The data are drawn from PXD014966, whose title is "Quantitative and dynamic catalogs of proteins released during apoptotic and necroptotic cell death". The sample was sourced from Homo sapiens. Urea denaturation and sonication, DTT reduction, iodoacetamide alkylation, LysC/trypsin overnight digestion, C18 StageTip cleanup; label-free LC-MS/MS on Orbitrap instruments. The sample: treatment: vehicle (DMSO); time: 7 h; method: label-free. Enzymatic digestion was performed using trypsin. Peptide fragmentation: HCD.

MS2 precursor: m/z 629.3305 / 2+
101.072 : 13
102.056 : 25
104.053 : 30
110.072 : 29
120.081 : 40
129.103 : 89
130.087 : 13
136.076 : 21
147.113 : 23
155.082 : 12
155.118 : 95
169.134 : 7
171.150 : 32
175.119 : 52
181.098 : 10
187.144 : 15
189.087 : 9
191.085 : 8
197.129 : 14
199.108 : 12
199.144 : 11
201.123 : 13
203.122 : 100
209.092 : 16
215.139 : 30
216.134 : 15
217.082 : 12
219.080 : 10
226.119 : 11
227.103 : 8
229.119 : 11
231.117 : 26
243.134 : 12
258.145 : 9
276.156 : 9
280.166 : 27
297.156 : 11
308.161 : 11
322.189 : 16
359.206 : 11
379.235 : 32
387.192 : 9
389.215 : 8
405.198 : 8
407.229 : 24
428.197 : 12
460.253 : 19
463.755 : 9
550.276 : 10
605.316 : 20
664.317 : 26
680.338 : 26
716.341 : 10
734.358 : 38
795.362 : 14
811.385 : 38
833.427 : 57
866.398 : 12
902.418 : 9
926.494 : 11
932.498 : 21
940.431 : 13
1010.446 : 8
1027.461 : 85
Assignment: EPVVVETVEEK
P(correct): 0.99
Formula: C55H92N12O21
Error: -2.8 ppm
Backbone bonds with an ion: 8 of 10
Source protein: Large ribosomal subunit protein mL50 (MRPL50, Q8N5N7)
Species: Homo sapiens
Stretches of unproven order: E1-P2, T7-V8
Fragment ions: 129.103 y1-H2O; 833.427 y7; 734.358 y6; 102.056 a1; 407.229 b4-H2O; 147.113 y1; 932.498 y8; 605.316 y5; 209.092 b2-H2O; 130.087 y1-NH3; 199.108 a2; 308.161 b3-H2O; 716.341 y6-H2O; 387.192 y3-H2O; 276.156 y2; 258.145 y2-H2O; 405.198 y3; 227.103 b2
Likely also present: SKPGAAMVEM[+15.9949]ADGYAVDR (3+), giving 175.119 y1; 216.134 b2; 389.215 y3; 460.253 y4; 680.338 y6; 795.362 y7; 866.398 y8